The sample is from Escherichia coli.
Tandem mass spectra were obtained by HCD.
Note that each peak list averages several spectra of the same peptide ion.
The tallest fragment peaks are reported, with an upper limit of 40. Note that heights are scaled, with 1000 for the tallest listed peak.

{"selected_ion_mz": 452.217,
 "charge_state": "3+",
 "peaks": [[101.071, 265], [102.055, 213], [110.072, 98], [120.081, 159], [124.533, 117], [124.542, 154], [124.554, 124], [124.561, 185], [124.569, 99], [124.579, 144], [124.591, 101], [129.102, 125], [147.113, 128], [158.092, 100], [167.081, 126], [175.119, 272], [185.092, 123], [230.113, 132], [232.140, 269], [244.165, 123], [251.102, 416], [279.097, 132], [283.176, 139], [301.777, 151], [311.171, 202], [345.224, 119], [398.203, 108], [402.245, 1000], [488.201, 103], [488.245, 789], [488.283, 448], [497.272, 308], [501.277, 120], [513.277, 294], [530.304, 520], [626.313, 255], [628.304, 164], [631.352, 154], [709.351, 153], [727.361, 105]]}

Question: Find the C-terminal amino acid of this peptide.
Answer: Residue: arginine (R).

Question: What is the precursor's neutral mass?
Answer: 1353.629 Da = 3 × (m/z − 1.00728).

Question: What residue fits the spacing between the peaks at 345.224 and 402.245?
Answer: It works out to 57.021, which fits glycine (G) (residue mass 57.021).

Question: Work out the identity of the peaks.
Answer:
101.071 → a1
102.055 → imm. E
158.092 → y1-NH3
175.119 → y1
232.140 → y2
345.224 → y3
402.245 → y4
513.277 → y5-NH3
530.304 → y5
626.313 → b6-H3PO4
631.352 → y6
727.361 → b7-H3PO4

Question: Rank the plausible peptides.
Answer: QVS(ph)VETTQGLGR (prob. 0.90) or QVSVET(ph)TQGLGR (prob. 0.10)
The fragments leave the site open.